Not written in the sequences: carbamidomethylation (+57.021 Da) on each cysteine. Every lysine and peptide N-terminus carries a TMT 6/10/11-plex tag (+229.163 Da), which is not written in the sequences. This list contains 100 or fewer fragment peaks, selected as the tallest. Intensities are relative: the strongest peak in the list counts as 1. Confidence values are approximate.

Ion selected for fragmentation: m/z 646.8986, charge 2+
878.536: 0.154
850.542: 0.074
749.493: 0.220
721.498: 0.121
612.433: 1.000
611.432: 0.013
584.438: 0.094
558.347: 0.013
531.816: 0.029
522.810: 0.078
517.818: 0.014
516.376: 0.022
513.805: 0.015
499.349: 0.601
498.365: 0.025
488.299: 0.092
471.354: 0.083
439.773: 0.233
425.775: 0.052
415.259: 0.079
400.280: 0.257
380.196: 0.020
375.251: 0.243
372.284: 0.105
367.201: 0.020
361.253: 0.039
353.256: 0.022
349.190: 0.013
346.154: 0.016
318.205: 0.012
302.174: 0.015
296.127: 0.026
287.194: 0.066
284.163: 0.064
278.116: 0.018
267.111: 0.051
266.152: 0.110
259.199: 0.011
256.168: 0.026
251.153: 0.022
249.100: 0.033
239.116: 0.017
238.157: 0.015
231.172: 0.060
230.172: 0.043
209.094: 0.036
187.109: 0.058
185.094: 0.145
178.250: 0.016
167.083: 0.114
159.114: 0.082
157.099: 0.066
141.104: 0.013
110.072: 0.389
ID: GIVLHEPSVL, near certain, 99%
Modified residues: only the fixed ones | Theoretical neutral mass: 1291.7703 Da | Precursor mass error: +9.6 ppm | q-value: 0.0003 | Organism: Desulfitobacterium hafniense | Precursor neutral mass: 1291.783 Da | Specificity: one end was not made by the enzyme | Residues whose order the peaks leave open: V9-L10
Peaks accounted for:
* 231.172 = y2
* 318.205 = y3
* 415.259 = y4
* 287.194 = b1
* 400.280 = b2
* 499.349 = b3
* 612.433 = b4
* 749.493 = b5
* 375.251 = b5²⁺
* 878.536 = b6
* 439.773 = b6²⁺
* 488.299 = b7²⁺
* 531.816 = b8²⁺
* 522.810 = b8-H2O²⁺
* 259.199 = a1
* 372.284 = a2
* 471.354 = a3
* 584.438 = a4
* 721.498 = a5
* 850.542 = a6
* 157.099 = internal PS-CO
* 159.114 = internal SV-CO
* 167.083 = internal PS-H2O
* 185.094 = internal PS
* 187.109 = internal SV
* 239.116 = internal HE-CO
* 249.100 = internal HE-H2O
* 251.153 = internal LH
* 266.152 = internal PSV-H2O
* 267.111 = internal HE
* 284.163 = internal PSV
* 380.196 = internal LHE
* 110.072 = H immonium
* 230.172 = cleaved tag

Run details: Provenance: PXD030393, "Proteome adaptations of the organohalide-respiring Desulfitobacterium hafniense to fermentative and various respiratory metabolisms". The analysed material came from Desulfitobacterium hafniense DCB-2. Experimental condition: strain: DCB-2; material: cells; extract: OFF-Gel peptide fraction; fraction: 05. The digesting enzyme was trypsin. Mass spectrometer Orbitrap Fusion Lumos, fragmentation HCD.